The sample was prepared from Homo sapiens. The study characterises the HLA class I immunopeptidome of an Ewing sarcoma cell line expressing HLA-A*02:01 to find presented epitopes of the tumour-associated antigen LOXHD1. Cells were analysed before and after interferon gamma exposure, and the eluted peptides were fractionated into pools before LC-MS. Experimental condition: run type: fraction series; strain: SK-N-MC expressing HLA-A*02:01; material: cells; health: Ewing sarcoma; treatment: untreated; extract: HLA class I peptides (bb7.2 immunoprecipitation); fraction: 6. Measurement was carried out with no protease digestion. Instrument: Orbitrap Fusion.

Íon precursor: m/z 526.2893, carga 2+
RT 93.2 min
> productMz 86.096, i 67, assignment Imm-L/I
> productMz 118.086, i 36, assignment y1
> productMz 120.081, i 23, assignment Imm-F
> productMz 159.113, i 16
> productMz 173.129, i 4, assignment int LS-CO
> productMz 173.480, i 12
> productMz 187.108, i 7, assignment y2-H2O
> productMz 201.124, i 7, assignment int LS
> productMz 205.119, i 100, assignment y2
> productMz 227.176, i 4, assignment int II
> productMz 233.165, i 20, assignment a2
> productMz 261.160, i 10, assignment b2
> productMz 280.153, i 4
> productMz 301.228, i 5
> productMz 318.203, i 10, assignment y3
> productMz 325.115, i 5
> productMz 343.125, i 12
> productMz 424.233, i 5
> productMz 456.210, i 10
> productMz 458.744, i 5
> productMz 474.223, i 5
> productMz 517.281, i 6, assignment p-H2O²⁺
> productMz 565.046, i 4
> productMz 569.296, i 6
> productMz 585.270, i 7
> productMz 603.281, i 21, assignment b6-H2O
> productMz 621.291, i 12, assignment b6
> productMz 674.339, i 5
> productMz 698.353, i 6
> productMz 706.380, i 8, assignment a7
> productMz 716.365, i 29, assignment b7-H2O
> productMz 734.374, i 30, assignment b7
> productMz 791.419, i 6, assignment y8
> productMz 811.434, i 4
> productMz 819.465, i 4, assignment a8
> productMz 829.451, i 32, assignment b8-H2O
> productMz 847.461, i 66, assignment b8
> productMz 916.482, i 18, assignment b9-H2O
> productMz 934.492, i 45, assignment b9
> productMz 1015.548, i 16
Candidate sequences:
* FLSDGTIISV	55%
* GDITSFLLSV	40%
More than one peptide fits the precursor and some of the fragments.
Measured neutral mass: 1050.564 Da